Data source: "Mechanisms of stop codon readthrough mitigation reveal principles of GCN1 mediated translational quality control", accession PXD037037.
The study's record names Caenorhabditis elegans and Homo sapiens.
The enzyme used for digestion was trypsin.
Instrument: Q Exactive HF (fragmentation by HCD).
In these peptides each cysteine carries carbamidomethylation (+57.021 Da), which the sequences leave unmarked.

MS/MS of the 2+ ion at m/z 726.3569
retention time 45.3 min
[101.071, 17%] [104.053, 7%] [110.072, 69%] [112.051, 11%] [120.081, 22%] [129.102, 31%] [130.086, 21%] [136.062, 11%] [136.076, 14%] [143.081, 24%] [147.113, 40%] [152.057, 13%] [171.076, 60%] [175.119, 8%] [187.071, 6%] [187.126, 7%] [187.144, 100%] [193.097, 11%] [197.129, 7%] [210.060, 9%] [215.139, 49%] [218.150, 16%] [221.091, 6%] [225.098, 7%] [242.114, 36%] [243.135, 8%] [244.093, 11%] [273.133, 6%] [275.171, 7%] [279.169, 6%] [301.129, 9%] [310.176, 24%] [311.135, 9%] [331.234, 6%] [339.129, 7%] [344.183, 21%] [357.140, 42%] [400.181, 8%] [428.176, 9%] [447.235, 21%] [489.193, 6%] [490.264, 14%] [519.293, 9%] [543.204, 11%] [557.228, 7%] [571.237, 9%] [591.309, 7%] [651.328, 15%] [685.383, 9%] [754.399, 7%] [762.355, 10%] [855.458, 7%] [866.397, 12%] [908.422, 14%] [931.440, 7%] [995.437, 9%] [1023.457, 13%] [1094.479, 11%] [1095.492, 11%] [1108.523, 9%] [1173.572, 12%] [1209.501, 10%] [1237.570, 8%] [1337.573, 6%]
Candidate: TIELEM(+15.99)QTSQQK
Reliability: 99%
Next best: n/a
Chemical formula: C59H102N16O24S | Mass error: +1.3 ppm | Cleavages seen: 8 of 11 | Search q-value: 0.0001 | From protein: LUC7 related splicing factor homolog (CELE_Y119D3B.12, H2L0S8) | Residues: 244-255 | Species: Caenorhabditis elegans | Neutral mass: 1450.699 Da | Residues the ladder does not order: T1-I2, M6-Q7, S9-Q10
Fragment assignments:
imm. Q	101.071
imm. M	104.053
y1-H2O	129.102
y1-NH3	130.086
y1	147.113
a2	187.144
b2-H2O	197.129
b2	215.139
y2	275.171
b3	344.183
y4	490.264
y5	591.309
y7	866.397
y8	995.437
y9	1108.523
y10-CH4SO	1173.572
y10	1237.570